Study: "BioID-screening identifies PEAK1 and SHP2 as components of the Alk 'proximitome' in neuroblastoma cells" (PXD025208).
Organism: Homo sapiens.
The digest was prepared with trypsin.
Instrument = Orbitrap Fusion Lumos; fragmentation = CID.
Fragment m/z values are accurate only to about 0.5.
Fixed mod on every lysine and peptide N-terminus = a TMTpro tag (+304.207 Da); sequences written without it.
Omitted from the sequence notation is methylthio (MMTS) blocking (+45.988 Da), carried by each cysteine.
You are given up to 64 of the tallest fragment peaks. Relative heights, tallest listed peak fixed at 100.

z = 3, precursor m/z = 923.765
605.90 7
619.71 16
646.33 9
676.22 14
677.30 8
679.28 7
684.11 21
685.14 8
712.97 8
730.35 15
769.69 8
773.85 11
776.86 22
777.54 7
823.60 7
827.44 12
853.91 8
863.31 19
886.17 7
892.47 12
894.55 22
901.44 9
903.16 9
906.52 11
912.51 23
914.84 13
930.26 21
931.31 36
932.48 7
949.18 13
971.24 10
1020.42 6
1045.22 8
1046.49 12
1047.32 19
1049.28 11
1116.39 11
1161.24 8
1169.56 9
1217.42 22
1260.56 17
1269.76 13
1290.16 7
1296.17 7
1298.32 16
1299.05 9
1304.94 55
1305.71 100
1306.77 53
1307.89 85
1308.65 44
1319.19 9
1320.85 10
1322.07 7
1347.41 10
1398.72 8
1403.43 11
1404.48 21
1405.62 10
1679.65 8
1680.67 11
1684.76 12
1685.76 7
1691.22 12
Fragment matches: 1217.42 is y11; 776.86 is b9^2; 930.26 is y8; 684.11 is b7^2; 863.31 is b11^2; 1047.32 is y16^2; 1298.32 is b19^2; 730.35 is y6; 676.22 is b4; 827.44 is b10^2; 1403.43 is y13; 1049.28 is b15^2; 1116.39 is y10; 971.24 is b13^2; 853.91 is b11-H2O^2; 677.30 is b4 M+1; 1045.22 is y9; 1020.42 is b14^2
Top candidate: AGNEKEEGETADTVGCCSLR 0.99
PTMs: only the fixed ones
Molecular formula: C98[13C]14H187N27[15N]4O41S4
Calculated monoisotopic mass: 2768.2735 Da
Matched intensity: 24%
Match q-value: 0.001
From protein: DNA topoisomerase 1 (TOP1, P11387)
Protein positions: 489-508